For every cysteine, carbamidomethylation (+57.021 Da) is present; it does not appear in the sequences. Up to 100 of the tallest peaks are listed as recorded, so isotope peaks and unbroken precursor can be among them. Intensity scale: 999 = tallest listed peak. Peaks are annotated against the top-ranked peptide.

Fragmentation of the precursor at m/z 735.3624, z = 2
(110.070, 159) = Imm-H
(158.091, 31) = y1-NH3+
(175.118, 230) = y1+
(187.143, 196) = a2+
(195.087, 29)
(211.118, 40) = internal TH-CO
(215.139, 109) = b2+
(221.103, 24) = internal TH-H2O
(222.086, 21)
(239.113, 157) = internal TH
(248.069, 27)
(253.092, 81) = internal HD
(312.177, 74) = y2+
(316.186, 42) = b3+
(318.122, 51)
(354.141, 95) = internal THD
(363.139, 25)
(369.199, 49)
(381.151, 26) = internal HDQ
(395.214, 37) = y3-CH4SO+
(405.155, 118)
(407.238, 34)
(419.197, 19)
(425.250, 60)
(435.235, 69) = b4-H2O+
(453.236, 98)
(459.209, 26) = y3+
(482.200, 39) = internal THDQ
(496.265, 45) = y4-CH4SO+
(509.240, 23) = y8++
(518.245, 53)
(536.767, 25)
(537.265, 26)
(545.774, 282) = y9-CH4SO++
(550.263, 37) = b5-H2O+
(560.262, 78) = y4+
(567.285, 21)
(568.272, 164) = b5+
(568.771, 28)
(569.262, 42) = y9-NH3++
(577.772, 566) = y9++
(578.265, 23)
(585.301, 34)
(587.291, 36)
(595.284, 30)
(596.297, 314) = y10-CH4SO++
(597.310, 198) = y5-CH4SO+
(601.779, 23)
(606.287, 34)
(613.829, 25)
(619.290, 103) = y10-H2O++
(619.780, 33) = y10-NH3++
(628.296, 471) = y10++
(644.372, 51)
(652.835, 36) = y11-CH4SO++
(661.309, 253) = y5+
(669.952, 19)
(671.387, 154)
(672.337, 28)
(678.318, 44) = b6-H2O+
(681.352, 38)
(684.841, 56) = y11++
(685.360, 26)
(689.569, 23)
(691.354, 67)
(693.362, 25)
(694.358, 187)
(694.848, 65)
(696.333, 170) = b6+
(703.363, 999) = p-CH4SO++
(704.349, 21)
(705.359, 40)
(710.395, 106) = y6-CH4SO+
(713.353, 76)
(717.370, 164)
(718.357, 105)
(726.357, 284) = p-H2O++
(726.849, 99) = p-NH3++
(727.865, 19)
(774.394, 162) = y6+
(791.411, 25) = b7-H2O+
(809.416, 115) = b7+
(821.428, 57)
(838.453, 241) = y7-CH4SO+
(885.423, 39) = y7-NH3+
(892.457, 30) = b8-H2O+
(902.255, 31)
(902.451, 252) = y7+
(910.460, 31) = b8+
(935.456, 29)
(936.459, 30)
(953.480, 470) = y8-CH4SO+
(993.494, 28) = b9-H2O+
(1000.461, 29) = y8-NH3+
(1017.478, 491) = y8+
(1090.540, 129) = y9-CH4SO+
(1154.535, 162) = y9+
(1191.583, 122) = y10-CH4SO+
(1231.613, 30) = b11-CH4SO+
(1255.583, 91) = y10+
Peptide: TLTHDQITTM(ox)HR
Assignment confidence: 0.99
Mods: oxidation on M10 | Formula: C60H100N20O21S | Calculated mass: 1468.7093 Da | Precursor error: +0.7 ppm | Share of listed intensity explained: 79% | Bond coverage: 11 of 11 | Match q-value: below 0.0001 | Species: Toxoplasma gondii

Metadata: The origin of the sample is Toxoplasma gondii ME49. Recorded for this sample: strain: ME49; extract: in-gel tryptic digest. The proteins underwent trypsin digestion. Instrument for these spectra: Orbitrap Eclipse.